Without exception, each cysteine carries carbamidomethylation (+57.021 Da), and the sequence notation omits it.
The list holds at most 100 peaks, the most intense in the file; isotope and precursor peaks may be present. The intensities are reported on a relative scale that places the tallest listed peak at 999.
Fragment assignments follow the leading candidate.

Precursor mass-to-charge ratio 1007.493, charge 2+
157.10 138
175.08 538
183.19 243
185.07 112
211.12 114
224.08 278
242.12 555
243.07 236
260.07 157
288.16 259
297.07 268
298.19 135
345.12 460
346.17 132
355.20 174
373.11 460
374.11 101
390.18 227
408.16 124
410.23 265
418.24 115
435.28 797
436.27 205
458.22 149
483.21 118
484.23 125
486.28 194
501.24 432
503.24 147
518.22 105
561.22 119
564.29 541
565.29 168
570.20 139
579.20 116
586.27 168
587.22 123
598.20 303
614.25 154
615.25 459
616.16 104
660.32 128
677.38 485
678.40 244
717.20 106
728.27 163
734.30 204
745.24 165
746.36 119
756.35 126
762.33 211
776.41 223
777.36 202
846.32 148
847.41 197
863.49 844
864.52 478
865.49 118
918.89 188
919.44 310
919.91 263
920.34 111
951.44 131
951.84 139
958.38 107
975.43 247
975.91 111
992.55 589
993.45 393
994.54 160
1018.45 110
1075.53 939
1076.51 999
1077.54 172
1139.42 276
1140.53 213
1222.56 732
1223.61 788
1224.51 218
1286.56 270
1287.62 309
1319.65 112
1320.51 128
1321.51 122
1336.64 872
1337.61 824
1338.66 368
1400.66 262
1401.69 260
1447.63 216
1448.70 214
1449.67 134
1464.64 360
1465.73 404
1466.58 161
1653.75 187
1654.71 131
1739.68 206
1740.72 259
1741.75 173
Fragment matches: 175.08 = y1; 288.16 = y2; 435.28 = y3; 564.29 = y4; 677.38 = y5; 776.41 = y6; 863.49 = y7; 992.55 = y8; 1139.42 = y9; 1286.56 = y10; 1400.66 = y11; 211.12 = b2; 298.19 = b3; 355.20 = b4; 486.28 = b5; 614.25 = b6; 728.27 = b7; 157.10 = y1-H2O; 418.24 = y3-NH3; 660.32 = y5-NH3; 1319.65 = b12-H2O; 1320.51 = b12-NH3; 183.19 = a2; 458.22 = a5; 586.27 = a6; 847.41 = a8; 436.27 = y3 iso1; 565.29 = y4 iso1; 678.40 = y5 iso1; 864.52 = y7 iso1; 993.45 = y8 iso1; 1140.53 = y9 iso1; 1321.51 = b12-NH3 iso1; 1401.69 = y11 iso1
Best match: IPSGMQNFM[Oxidation]ESVLEFIR (confident)
Mods: oxidation on M9
Molecular formula: C89H140N22O27S2
Calculated monoisotopic mass: 2012.9700 Da
Measured neutral mass: 2012.971 Da

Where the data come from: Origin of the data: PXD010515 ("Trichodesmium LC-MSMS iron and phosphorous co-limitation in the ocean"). Taxon: Trichodesmium erythraeum IMS101. Conditions of this sample: strain: IMS101. Proteins were proteolysed with trypsin. MS instrument: Orbitrap Fusion. Fragments were measured at unit resolution, so match them within 0.5 m/z.